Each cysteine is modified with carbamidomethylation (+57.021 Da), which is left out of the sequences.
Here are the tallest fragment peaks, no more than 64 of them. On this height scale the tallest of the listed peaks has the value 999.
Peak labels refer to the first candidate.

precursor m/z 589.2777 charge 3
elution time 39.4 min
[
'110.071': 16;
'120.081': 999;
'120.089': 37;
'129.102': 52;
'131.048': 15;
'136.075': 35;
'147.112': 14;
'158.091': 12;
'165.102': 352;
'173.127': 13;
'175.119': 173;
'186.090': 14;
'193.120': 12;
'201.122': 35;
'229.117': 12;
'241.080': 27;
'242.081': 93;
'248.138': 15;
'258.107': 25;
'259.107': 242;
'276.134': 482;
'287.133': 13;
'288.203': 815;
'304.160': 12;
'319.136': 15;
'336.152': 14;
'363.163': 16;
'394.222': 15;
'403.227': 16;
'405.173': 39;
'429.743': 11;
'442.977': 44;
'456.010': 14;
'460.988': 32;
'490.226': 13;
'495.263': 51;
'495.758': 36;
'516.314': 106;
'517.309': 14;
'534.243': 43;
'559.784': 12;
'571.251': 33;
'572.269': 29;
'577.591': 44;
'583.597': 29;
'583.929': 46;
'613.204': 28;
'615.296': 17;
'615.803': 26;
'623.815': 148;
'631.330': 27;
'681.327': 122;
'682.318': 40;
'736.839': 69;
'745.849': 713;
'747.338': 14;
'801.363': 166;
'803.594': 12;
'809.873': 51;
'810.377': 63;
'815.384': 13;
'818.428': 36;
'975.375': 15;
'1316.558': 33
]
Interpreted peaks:
mz,ion
175.12,y1+
304.16,y2+
403.23,y3+
516.31,y4+
394.22,y6++
429.74,y7++
495.26,y8++
559.78,y9++
623.82,y10++
681.33,y11++
745.85,y12++
809.87,y13++
276.13,b2+
405.17,b3+
158.09,y1-NH3+
287.13,y2-NH3+
615.30,y10-NH3++
736.84,y12-H2O++
801.36,y13-NH3++
259.11,b2-NH3+
248.14,a2+
583.60,prec-NH3+++
201.12,internal-DL-CO
229.12,internal-DL
258.11,internal-QE
120.08,imm F
583.93,prec-NH3+++ M+1
810.38,y13++ M+1
Possible sequences:
* FQEDQEMARDLVER (prob. 99%)
Modifications: none | Mass error: +0.7 ppm | Cleavages seen: 12 of 13 | Residues the ladder does not order: R9-D10

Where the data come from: Origin (species): Homo sapiens. Proteins were proteolysed with trypsin. Fragmented using HCD.